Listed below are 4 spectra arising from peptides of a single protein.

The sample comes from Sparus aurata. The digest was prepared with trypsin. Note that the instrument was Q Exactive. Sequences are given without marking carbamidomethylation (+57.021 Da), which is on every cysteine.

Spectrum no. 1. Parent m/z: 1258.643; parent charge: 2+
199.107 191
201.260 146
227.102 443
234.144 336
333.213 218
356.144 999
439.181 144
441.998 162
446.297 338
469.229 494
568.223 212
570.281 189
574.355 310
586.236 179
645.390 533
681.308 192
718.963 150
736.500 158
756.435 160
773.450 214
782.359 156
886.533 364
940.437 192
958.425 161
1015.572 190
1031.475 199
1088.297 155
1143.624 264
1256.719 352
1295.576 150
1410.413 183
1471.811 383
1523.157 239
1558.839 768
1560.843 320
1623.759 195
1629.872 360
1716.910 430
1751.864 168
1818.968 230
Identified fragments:
y2 234.14
y3 333.21
y4 446.30
y5 574.36
y6 645.39
y7 773.45
y8 886.53
y9 1015.57
y10 1143.62
y11 1256.72
y13 1471.81
y14 1558.84
y15 1629.87
y16 1716.91
b5 586.24
b9 958.43
b4-H2O 439.18
b5-H2O 568.22
b6-H2O 681.31
b7-H2O 782.36
internal TP 199.11
internal PE 227.10
internal PEE 356.14
internal PEEL 469.23
Top candidate: ETPEELTSASSQLQELQAQLVSK - very high

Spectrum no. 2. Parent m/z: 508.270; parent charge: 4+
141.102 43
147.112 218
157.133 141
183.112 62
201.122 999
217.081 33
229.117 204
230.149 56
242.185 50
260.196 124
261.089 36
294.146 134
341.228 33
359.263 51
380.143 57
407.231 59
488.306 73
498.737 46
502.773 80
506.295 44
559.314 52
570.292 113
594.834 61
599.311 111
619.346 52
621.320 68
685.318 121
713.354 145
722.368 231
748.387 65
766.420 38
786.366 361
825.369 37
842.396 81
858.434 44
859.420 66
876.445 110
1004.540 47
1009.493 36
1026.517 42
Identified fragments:
y1 147.11
y2 260.20
y3 359.26
y4 488.31
y5 619.35
y6 748.39
y7 876.45
y8 1004.54
y8++ 502.77
y9++ 559.31
y10++ 594.83
b3 341.23
b5 599.31
b6 713.35
b7 842.40
b9 1026.52
y2-H2O 242.19
y7-H2O 858.43
y7-NH3 859.42
b7-NH3 825.37
b9-NH3 1009.49
a2 157.13
Top candidate: ALREENEALKQEMEVIK - very high

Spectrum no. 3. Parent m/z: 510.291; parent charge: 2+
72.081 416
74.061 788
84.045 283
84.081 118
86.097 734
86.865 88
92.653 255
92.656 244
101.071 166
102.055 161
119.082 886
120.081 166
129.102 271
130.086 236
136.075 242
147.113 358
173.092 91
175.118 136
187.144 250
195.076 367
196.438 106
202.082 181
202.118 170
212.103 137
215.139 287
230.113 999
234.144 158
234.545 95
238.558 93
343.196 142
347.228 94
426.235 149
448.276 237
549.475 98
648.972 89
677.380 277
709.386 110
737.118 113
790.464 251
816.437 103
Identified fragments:
y1 147.11
y2 234.14
y3 347.23
y4 448.28
y6 677.38
y7 790.46
b2 230.11
b3 343.20
y1-H2O 129.10
y1-NH3 130.09
b2-H2O 212.10
b4-H2O 426.24
a1 74.06
a2 202.12
internal LT-CO 187.14
internal LT 215.14
immonium Q-NH3 84.05
immonium K-NH3 84.08
immonium L/I 86.10
immonium Q 101.07
Top candidate: TQLTQTLSK - very high

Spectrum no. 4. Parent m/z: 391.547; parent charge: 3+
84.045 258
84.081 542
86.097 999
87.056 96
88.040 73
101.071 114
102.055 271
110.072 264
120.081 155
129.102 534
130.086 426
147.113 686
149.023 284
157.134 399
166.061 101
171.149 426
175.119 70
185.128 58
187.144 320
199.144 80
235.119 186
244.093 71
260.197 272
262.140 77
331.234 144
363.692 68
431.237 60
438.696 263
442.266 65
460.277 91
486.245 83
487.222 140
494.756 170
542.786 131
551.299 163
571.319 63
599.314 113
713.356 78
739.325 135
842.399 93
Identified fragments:
y1 147.11
y2 260.20
y3 331.23
y4 460.28
y8++ 494.76
y9++ 551.30
b2 185.13
b5 599.31
b6 713.36
b7 842.40
y1-H2O 129.10
y1-NH3 130.09
y4-H2O 442.27
y8-NH3++ 486.25
y9-NH3++ 542.79
a2 157.13
a5 571.32
internal EN 244.09
immonium E-H2O 84.05
immonium K-NH3 84.08
immonium L/I 86.10
immonium N 87.06
immonium E 102.06
Top candidate: ALREENEALK - very high

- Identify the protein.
  Kinectin 1 (KTN1, A0A671USX8).

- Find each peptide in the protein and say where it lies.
  ALREENEALK (758-767), ALREENEALKQEMEVIK (758-774), ETPEELTSASSQLQELQAQLVSK (843-865), TQLTQTLSK (1168-1176).

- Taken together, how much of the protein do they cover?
  The peptides include 49 of the 1271 residues of the protein (4%).